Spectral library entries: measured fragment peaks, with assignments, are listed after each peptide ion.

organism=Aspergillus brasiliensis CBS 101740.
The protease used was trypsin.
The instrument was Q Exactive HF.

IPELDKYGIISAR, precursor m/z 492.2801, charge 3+
(107.740 : 5),(113.420 : 5),(115.197 : 5),(129.102 : 54),(136.076 : 33) [imm Y],(143.118 : 10),(158.092 : 10) [y(1)-NH3],(175.118 : 27) [y(1)],
(183.150 : 10) [a(2)],(183.905 : 5),(188.332 : 5),(199.107 : 46) [internal PE-CO],(211.144 : 10) [b(2)],(215.139 : 13),(223.640 : 7) [y(4)^2+],(225.123 : 9),
(226.118 : 21),(227.102 : 61) [internal PE],(241.796 : 5),(244.129 : 19) [internal DK],(260.198 : 7),(287.911 : 6),(302.618 : 13),(316.163 : 7) [y(3)-NH3],
(333.187 : 51) [y(3)],(340.146 : 8),(340.188 : 14) [b(3)],(359.694 : 8),(364.682 : 11),(444.743 : 25),(446.271 : 72) [y(4)],(454.271 : 20) [y(8)^2+],
(454.586 : 57) [y(12)^3+],(455.214 : 18) [internal PELD],(511.785 : 12) [y(9)^2+],(520.278 : 8) [internal LDKY],(559.356 : 11) [y(5)],(568.324 : 24) [y(10)^2+],(583.312 : 8),(616.376 : 100) [y(6)],
(620.306 : 20),(623.844 : 21) [y(11)-H2O^2+],(624.338 : 9) [y(11)-NH3^2+],(632.848 : 36) [y(11)^2+],(681.370 : 23) [y(12)^2+],(733.391 : 11),(779.436 : 80) [y(7)],(907.528 : 29) [y(8)],
(916.474 : 8) [b(8)],(1022.551 : 31) [y(9)],(1135.644 : 16) [y(10)]
ID confidence: secure

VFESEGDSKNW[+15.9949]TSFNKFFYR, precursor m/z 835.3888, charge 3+
(175.120 : 15) [y(1)],(178.054 : 10),(189.086 : 11) [internal TS],(216.133 : 11) [internal SK],(217.081 : 15) [internal ES],(218.117 : 13),(219.148 : 100) [a(2)],(247.143 : 51) [b(2)],
(249.124 : 24),(270.193 : 12),(277.120 : 15),(315.211 : 12),(376.183 : 11) [b(3)],(485.245 : 15) [y(3)],(620.511 : 11),(632.320 : 30) [y(4)],
(697.339 : 19) [y(10)-H2O^2+],(827.407 : 13) [y(12)^2+],(840.411 : 17),(870.917 : 24) [y(13)^2+],(871.425 : 38) [y(13)^2+ isotope],(874.458 : 21) [y(6)],(948.445 : 23) [y(15)-NH3^2+],(956.955 : 21) [y(15)^2+],
(1012.984 : 13),(1021.494 : 32) [y(16)^2+],(1021.969 : 13),(1056.969 : 17),(1064.984 : 49) [y(17)^2+],(1108.552 : 36) [y(8)],(1120.502 : 24) [y(18)-H2O^2+],(1129.510 : 35) [y(18)^2+],
(1130.496 : 23),(1209.598 : 30) [y(9)],(1393.671 : 15) [y(10)-H2O],(1394.669 : 19) [y(10)-NH3],(1411.667 : 20) [y(10)],(1525.711 : 33) [y(11)],(1574.392 : 12),(2212.639 : 14)
ID confidence: probable

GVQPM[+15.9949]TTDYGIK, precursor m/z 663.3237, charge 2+
(96.102 : 5),(101.071 : 100) [imm Q],(107.739 : 7),(129.102 : 90) [a(2)],(130.086 : 7) [y(1)-NH3],(147.113 : 15) [y(1)],(157.097 : 60) [b(2)],(174.123 : 7),
(175.119 : 6),(191.080 : 8),(245.095 : 12) [internal PM[+15.9949]],(256.128 : 7),(285.155 : 18) [b(3)],(293.950 : 5),(317.218 : 10) [y(3)],(335.188 : 6),
(356.129 : 6),(440.714 : 4),(480.281 : 29) [y(4)],(489.253 : 13) [y(9)-CH4SO^2+],(489.747 : 5),(498.214 : 8),(512.241 : 9) [y(9)-H2O^2+],(521.248 : 58) [y(9)^2+],
(544.279 : 12),(544.773 : 7),(562.216 : 7) [internal PM[+15.9949]TTD],(576.271 : 13) [y(10)-H2O^2+],(595.309 : 8) [y(5)],(672.261 : 6),(696.350 : 15) [y(6)],(797.400 : 26) [y(7)],
(880.452 : 7),(933.473 : 6),(944.429 : 14) [y(8)],(949.490 : 5),(977.493 : 63) [y(9)-CH4SO],(1041.495 : 55) [y(9)]
ID confidence: secure

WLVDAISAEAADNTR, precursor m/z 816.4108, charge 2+
(120.081 : 21),(129.103 : 16),(136.076 : 14),(143.539 : 11),(159.092 : 14) [imm W],(175.119 : 26) [y(1)],(206.120 : 12),(233.165 : 25),
(255.149 : 32),(272.175 : 55) [a(2)],(300.170 : 30) [b(2)],(302.624 : 23),(345.141 : 14),(390.210 : 24) [y(3)],(395.202 : 28),(439.496 : 12),
(509.062 : 12),(520.985 : 12),(549.112 : 11),(574.630 : 13),(588.631 : 11),(599.306 : 16),(647.308 : 19) [y(6)],(674.375 : 17),
(771.342 : 19),(776.351 : 16) [y(7)],(847.387 : 28) [y(8)],(934.420 : 100) [y(9)],(971.460 : 21),(1044.458 : 35),(1047.511 : 40) [y(10)],(1118.550 : 23) [y(11)],
(1175.500 : 15),(1233.571 : 44) [y(12)],(1332.627 : 40) [y(13)]
ID confidence: probable